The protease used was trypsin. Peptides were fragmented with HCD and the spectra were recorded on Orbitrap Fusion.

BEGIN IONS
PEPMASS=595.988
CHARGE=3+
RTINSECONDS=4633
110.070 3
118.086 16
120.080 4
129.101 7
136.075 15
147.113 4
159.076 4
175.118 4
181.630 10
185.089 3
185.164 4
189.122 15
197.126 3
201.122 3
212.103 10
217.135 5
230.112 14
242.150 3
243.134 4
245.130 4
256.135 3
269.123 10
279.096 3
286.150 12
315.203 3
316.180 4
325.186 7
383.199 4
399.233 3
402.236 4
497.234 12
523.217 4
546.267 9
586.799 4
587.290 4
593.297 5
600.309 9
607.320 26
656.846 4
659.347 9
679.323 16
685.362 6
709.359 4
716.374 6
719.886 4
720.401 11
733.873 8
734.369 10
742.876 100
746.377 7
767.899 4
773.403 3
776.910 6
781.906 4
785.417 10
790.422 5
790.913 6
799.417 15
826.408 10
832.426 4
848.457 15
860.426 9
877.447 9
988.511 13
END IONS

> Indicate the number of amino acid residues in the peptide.
Peptide length = 17 residues.

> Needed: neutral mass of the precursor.
1784.942 Da, from (m/z − 1.00728) × 3.

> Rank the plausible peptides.
ERPYLGGSKPNLGDLAV
Reliability: 99%
Next best: n/a

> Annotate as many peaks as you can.
b14^2 = 742.88 | y1 = 118.09 | y2 = 189.12 | b15^2 = 799.42 | immonium Y = 136.08 | b9 = 988.51 | b2 = 286.15 | int PNLGD = 497.23 | int PN = 212.10 | b14-NH3^2 = 734.37 | b2-NH3 = 269.12 | b5 = 659.35 | b4 = 546.27 | b8 = 860.43 | b11^2 = 600.31 | b14-H2O^2 = 733.87 | int PNL = 325.19 | b13^2 = 685.36 | b6 = 716.37 | b12^2 = 656.85 | a8 = 832.43 | b3 = 383.20

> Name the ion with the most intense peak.
Assignment for m/z 742.876: b14^2, i.e. the first 14 residues (ERPYLGGSKPNLGD), charge 2+.